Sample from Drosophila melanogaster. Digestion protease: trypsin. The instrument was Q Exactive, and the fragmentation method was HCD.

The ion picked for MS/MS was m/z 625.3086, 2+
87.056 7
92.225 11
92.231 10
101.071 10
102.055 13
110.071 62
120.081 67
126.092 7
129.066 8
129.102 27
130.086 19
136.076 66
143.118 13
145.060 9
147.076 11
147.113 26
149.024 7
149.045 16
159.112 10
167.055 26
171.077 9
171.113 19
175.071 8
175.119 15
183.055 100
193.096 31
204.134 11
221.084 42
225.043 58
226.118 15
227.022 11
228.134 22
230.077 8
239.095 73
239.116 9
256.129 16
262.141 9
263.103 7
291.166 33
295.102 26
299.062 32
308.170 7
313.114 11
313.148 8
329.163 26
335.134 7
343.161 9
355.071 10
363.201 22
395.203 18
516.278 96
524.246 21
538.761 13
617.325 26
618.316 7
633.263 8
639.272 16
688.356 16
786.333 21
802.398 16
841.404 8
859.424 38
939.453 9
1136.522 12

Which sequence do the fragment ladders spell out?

At charge 2+, a precursor m/z of 625.3086 gives a neutral mass of 1248.603 Da.

y series (read from the C-terminus; start 19.018, water plus a proton):
y1 147.113: +128.095 = K
y2 204.134: +57.021 = G
y3 291.166: +87.032 = S
y5 516.278: +225.112 = a gap that fits P + Q (order open)
y6 617.325: +101.047 = T
y7 688.356: +71.031 = A
y8 802.398: +114.042 = N
y9 859.424: +57.026 = G
y ion 1136.522: +277.098 = a gap that fits N + Y (order open)
Delta mass, final y ion to intact peptide (MH+): 113.09 = L/I

b series (read from the N-terminus; start 1.007, a proton):
b2 171.113: +170.106 = a gap that fits A + V, or G + L/I (order open)
b3 228.134: +57.021 = G

Across the two ladders, b 171.113 to the complement of y 1136.522: 57.02 = G
Across the two ladders, b 228.134 to the complement of y 859.424: 163.06 = Y

Result: LGGYGNAT<225.112>SGK, incomplete where a mass is shown. Mass does not tell L from I, so L stands for either.

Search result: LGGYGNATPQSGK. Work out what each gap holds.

PQ weighs 225.111, for the gap of 225.112.
The whole peptide comes to 1248.610 Da, against 1248.603 measured.

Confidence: 90%
Explained peaks: y1 (147.113); y2 (204.134); y3 (291.166); y5 (516.278); y6 (617.325); y7 (688.356); y8 (802.398); y9 (859.424); y12 (1136.522); b2 (171.113); b3 (228.134); y1-H2O (129.102); y1-NH3 (130.086); a2 (143.118); internal PQS (313.148); internal YGN (335.134); imm N (87.056); imm Q (101.071); imm Y (136.076)